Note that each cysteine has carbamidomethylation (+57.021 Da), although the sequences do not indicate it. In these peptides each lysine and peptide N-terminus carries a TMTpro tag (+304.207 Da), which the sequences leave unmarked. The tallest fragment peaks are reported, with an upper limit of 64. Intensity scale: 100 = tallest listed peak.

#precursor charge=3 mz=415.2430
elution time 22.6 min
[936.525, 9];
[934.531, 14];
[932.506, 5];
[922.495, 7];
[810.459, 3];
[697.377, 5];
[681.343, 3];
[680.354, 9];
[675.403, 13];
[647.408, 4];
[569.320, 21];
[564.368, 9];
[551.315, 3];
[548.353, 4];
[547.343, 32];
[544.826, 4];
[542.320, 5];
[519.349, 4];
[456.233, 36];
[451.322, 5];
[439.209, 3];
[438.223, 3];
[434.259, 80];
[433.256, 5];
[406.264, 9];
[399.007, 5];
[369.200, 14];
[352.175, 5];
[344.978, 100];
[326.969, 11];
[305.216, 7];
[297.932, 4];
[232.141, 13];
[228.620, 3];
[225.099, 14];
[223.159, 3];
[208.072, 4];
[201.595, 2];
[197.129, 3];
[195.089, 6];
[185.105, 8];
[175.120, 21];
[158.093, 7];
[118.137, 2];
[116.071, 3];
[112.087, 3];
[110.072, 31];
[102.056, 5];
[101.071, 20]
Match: ELQLSHGR
Assignment confidence: 99%
Modified residues: only the fixed ones
Molecular formula: C47[13C]7H91N15[15N]2O16
Calculated mass: 1242.7005 Da
Precursor error: +5.3 ppm
Explained intensity: 64%
Bonds covered: 7 of 7
Organism: Mus musculus
Residues whose order the peaks leave open: none
Fragment assignments:
101.071	Q immonium
102.056	E immonium
110.072	H immonium
112.087	R-NH3 immonium
158.093	y1-NH3
175.120	y1
185.105	y3^2
195.089	int HG
225.099	int SH
228.620	y4^2
232.141	y2
305.216	cleaved tag
352.175	y3-NH3
369.200	y3
406.264	a1
434.259	b1
438.223	y4-H2O
439.209	y4-NH3
456.233	y4
519.349	a2
547.343	b2
569.320	y5
647.408	a3
675.403	b3
680.354	y6-NH3
697.377	y6
810.459	y7

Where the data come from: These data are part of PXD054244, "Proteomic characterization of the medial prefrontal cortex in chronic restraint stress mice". Sample origin: Mus musculus. Sample details: material: medial prefrontal cortex. Digestion was done with trypsin. The mass spectrometer was Orbitrap Fusion Lumos.